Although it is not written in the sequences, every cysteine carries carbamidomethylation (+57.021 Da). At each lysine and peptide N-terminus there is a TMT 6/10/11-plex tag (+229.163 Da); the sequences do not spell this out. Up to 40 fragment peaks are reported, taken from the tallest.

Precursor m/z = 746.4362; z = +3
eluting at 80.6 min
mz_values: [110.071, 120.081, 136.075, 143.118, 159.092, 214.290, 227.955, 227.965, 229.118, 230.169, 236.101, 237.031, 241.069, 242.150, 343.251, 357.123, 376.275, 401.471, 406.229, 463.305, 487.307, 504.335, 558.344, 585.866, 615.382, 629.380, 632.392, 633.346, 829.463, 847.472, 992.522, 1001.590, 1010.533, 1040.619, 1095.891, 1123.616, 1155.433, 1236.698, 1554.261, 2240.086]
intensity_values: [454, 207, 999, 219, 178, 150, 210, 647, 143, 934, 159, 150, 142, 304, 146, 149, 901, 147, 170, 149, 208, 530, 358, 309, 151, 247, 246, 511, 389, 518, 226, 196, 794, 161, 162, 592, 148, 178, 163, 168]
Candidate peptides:
#1 TNLTSTYLLQQLQQK, 99%
Mods: only the fixed ones | Theoretical neutral mass: 2236.2833 Da | Precursor mass error: +1.6 ppm | Matched intensity: 58% | Cleavages seen: 8 of 14 | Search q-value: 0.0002 | Protein match: Senataxin, isoform B (Setx, B7Z0D7) | Protein's organism: Drosophila melanogaster | Neutral mass: 2236.287 Da
Ions assigned:
376.275,y1
504.335,y2
632.392,y3
1001.590,y6
558.344,b3
847.472,b6
1010.533,b7
1123.616,b8
1236.698,b9
487.307,y2-NH3
829.463,b6-H2O
992.522,b7-H2O
242.150,internal-LQ
136.075,Y immonium
230.169,intact tag

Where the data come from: Taxonomy: Drosophila melanogaster. Conditions of this sample: material: embryos; time: 18-24 h after egg laying; extract: anti-HA immunoprecipitation; mixed conditions: BRWD3-HA IP and Oregon-R control IP, 3 replicates each. Protease: trypsin. How were the spectra acquired? On Orbitrap Fusion, using HCD.